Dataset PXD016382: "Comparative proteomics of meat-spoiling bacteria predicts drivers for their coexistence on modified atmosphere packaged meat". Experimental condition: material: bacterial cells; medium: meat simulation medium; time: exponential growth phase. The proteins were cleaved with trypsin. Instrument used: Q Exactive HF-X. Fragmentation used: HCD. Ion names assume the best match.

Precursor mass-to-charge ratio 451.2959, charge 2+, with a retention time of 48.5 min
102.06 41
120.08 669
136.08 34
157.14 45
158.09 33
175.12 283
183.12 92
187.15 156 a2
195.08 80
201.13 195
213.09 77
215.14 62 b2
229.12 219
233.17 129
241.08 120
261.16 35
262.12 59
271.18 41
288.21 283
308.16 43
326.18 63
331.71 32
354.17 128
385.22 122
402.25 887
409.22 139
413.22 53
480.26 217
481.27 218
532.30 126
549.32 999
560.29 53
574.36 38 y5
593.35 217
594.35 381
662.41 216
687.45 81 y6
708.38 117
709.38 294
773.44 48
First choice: TLIINLSK (confidence 55%)
Measured neutral mass: 900.577 Da